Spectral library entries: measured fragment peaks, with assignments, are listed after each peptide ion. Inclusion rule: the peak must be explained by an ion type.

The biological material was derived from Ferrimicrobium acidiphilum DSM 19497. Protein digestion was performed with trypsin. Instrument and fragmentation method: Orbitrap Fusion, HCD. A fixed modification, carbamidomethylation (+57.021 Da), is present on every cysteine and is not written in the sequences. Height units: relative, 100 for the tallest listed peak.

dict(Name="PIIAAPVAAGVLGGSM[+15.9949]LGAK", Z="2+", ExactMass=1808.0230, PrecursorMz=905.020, mz_values=np.array([183.149, 211.145, 275.171, 324.229, 353.219, 395.266, 438.309, 466.305, 662.422, 672.374, 679.346, 733.468, 736.360, 849.462, 1005.543, 1076.578, 1147.617, 1279.740, 1343.736, 1414.766, 1485.799]), intensity_values=np.array([19, 37, 5, 23, 17, 25, 14, 28, 6, 8, 5, 9, 10, 13, 22, 20, 16, 55, 100, 18, 24]), assignment=["a2", "b2", "y3", "b3", "internal IAAP", "b4", "a5", "b5", "b7", "y15²⁺", "y7", "b8", "y8", "y9", "y11", "y12", "y13", "y15-CH4SO", "y15", "y16", "y17"])
Confidence: 0.99

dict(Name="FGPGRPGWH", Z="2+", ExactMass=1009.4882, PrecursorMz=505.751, mz_values=np.array([110.071, 120.081, 156.076, 177.103, 205.098, 359.176, 403.707, 432.217, 496.228, 496.749, 515.270, 651.337, 669.353, 709.352, 806.410, 827.437, 855.427, 863.433]), intensity_values=np.array([22, 32, 39, 8, 9, 13, 100, 70, 14, 13, 17, 8, 12, 11, 32, 13, 47, 24]), assignment=["imm. H", "imm. F", "y1", "a2", "b2", "b4", "y7²⁺", "y8²⁺", "y4", "precursor-H2O²⁺", "b5", "b7-H2O", "b7", "y6", "y7", "a8", "b8", "y8"])
Confidence: 0.99